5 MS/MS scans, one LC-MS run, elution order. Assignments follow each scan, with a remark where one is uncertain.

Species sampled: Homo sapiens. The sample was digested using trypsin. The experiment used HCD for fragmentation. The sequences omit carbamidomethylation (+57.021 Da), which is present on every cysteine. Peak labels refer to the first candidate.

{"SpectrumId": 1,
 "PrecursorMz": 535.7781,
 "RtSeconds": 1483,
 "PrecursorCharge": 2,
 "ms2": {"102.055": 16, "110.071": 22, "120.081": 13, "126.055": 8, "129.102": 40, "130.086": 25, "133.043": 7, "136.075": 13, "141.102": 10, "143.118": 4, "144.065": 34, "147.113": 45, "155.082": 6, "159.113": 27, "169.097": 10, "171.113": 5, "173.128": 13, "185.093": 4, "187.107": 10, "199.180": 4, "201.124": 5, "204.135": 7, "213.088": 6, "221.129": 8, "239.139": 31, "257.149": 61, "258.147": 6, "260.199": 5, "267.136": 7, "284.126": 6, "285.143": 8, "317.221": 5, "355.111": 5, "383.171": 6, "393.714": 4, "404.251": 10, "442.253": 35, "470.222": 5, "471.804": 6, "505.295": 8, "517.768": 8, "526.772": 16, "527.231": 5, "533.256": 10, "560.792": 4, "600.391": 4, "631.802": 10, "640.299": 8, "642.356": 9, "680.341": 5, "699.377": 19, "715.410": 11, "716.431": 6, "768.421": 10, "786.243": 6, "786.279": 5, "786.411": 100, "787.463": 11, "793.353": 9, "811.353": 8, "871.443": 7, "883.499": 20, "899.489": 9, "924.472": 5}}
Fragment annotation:
m/z 102.06: Imm-E
m/z 110.07: Imm-H
m/z 129.10: y1-H2O
m/z 130.09: y1-NH3
m/z 143.12: internal-GI-CO
m/z 144.07: a1
m/z 147.11: y1
m/z 171.11: internal-GI
m/z 173.13: internal-IS-CO
m/z 201.12: internal-IS
m/z 257.15: a2
m/z 258.15: internal-ISG
m/z 260.20: y2
m/z 267.14: b2-H2O
m/z 285.14: b2
m/z 317.22: y3
m/z 393.71: y8^2
m/z 404.25: y4
m/z 505.30: y5
m/z 526.77: precursor-H2O^2
m/z 642.36: y6
m/z 699.38: y7
m/z 786.41: y8
m/z 793.35: b8-H2O
m/z 811.35: b8
m/z 899.49: y9
Best hit: [+42.0106]-EISGHTSGIK
Probability correct: 0.99
Bonds covered: 9 of 9

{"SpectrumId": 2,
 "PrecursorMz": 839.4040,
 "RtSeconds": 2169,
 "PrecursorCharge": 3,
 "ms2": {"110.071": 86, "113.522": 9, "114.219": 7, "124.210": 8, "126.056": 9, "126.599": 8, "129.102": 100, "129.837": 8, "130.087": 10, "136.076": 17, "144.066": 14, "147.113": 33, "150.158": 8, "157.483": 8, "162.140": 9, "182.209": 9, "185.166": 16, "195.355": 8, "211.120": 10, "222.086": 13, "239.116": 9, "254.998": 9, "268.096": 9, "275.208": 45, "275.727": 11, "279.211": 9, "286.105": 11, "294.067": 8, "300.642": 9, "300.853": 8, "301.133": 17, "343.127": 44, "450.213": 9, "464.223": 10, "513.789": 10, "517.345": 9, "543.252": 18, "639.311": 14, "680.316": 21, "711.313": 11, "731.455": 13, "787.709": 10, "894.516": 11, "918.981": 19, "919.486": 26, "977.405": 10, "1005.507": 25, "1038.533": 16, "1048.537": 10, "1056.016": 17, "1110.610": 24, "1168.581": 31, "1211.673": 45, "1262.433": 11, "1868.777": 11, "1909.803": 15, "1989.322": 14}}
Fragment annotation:
m/z 110.07: Imm-H
m/z 129.10: y1-H2O
m/z 130.09: y1-NH3
m/z 136.08: Imm-Y
m/z 144.07: a1
m/z 147.11: y1
m/z 268.10: b2-H2O
m/z 275.21: y2
m/z 286.11: b2
m/z 343.13: b3
Best hit: [+42.0106]-ENGVTHPIDYHTTDYVDEIKK
Probability correct: 0.60

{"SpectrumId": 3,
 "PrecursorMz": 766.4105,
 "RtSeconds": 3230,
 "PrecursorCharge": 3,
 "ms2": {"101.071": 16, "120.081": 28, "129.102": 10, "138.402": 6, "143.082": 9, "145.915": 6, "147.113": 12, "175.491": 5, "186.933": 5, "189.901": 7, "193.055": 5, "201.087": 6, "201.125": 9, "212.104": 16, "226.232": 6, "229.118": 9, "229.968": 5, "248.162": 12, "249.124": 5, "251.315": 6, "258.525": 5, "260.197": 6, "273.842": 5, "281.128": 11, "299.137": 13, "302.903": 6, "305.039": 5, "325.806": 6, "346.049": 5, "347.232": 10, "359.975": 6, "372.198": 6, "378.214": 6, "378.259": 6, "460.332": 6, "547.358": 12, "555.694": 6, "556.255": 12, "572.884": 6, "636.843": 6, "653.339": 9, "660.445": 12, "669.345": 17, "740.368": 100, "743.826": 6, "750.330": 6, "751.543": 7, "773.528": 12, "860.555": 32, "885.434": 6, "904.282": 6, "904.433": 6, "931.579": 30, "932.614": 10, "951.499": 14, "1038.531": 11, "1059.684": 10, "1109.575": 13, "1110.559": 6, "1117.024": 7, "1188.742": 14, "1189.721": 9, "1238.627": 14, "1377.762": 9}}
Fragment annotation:
m/z 101.07: Imm-Q
m/z 129.10: y1-H2O
m/z 147.11: y1
m/z 248.16: y2
m/z 281.13: internal-PNS-H2O
m/z 299.14: internal-PNS
m/z 347.23: y3
m/z 378.26: y7-H2O^2
m/z 547.36: y5
m/z 556.26: b4
m/z 660.45: y6
m/z 669.35: b5
m/z 740.37: b6
m/z 773.53: y7
m/z 860.56: y8
m/z 931.58: y9
Best hit: [+42.0106]-RNQDLAPNSAEQASILSLVTK
Probability correct: 0.90
Bonds covered: 11 of 20

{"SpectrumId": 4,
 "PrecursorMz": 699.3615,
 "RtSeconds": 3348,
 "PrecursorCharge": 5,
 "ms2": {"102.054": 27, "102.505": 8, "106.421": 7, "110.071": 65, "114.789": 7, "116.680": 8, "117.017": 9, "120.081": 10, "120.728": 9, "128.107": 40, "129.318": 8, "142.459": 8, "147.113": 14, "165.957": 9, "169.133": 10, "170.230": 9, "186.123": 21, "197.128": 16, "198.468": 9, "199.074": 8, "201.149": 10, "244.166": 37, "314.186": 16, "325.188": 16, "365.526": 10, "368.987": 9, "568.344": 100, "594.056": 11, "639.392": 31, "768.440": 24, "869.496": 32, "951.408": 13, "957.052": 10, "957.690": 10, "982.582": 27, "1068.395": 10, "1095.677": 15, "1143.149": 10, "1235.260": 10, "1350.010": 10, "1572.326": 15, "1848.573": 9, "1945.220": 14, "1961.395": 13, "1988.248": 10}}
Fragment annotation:
m/z 102.05: Imm-E
m/z 110.07: Imm-H
m/z 120.08: Imm-F
m/z 128.11: a1
m/z 147.11: y1
m/z 169.13: internal-PV-CO
m/z 197.13: internal-PV
m/z 244.17: y2
m/z 314.19: a2
m/z 325.19: internal-PLN
m/z 568.34: y5
m/z 639.39: y6
Best hit: [+42.0106]-IWHHTFYNELRVAPEEHPVLLTEAPLNPK
Probability correct: 0.60

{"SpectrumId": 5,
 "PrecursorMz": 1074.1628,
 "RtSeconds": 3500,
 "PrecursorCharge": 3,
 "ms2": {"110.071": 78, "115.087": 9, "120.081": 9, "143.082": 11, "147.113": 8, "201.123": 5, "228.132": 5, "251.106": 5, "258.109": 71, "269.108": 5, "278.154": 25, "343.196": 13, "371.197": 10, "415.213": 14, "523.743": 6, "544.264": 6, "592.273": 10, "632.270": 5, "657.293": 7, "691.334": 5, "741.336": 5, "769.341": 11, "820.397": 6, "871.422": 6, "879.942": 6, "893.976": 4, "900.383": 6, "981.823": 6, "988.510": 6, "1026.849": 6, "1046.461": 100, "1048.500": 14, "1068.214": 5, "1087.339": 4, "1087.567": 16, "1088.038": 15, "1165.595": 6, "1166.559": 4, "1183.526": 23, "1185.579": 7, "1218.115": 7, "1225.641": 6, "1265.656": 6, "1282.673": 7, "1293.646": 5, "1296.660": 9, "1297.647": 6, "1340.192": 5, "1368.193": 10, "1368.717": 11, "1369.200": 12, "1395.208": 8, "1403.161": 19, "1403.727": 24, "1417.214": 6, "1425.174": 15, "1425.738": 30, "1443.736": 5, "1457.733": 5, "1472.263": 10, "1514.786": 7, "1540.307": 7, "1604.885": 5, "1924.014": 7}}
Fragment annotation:
m/z 110.07: Imm-H
m/z 115.09: a2
m/z 120.08: Imm-F
m/z 143.08: b2
m/z 147.11: y1
m/z 258.11: b3
m/z 269.11: internal-HM
m/z 278.15: y2
m/z 371.20: b4
m/z 415.21: y3
m/z 523.74: y8^2
m/z 544.26: y4
m/z 592.27: y9^2
m/z 657.29: b7
m/z 691.33: y5
m/z 871.42: b9
m/z 1046.46: y8
m/z 1166.56: y19-NH3^2
m/z 1183.53: y9
m/z 1403.16: b25^2
m/z 1425.17: y24^2
Best hit: AADLNGDLTATREEFTAFLHPEEFEHMK isolated at M+1
Probability correct: 0.85
Bonds covered: 12 of 27